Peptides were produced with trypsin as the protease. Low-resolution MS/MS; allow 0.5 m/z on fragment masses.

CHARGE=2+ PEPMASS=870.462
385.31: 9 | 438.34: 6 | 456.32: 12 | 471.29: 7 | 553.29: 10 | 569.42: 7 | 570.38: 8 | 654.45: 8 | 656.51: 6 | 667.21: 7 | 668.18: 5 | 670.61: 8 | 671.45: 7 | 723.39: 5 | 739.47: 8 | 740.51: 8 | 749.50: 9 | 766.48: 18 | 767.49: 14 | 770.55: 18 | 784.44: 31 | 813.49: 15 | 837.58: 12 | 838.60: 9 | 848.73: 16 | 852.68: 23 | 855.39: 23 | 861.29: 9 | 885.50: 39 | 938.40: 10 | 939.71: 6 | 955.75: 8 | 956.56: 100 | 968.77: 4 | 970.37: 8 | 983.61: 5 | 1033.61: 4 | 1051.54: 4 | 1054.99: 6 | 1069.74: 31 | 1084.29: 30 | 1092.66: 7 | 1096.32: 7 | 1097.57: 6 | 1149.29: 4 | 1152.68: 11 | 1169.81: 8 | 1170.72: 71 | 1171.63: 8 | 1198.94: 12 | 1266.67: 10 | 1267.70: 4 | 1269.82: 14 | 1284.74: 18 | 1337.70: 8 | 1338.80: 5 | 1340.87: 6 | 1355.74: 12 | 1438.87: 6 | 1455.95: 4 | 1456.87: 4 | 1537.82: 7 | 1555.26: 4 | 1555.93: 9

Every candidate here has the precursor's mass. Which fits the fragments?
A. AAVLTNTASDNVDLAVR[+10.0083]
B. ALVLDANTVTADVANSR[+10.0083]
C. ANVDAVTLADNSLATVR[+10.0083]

The answer is C. A count of matched b and y ions gives 9 for A, 5 for B and 25 for C.

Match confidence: 99%
Marked peaks: 385.31 = y3, 438.34 = y4-H2O, 456.32 = y4, 471.29 = b5, 553.29 = b6-NH3, 569.42 = y5, 570.38 = b6, 654.45 = b7-NH3, 656.51 = y6, 766.48 = b8-H2O, 770.55 = y7, 784.44 = b8, 837.58 = b9-H2O, 855.39 = b9, 861.29 = prec-H2O++, 885.50 = y8, 956.56 = y9, 1051.54 = y10-H2O, 1069.74 = y10, 1152.68 = y11-H2O, 1170.72 = y11, 1171.63 = b12, 1266.67 = b13-H2O, 1269.82 = y12, 1284.74 = b13, 1337.70 = b14-H2O, 1340.87 = y13, 1355.74 = b14, 1455.95 = y14, 1456.87 = b15, 1555.93 = b16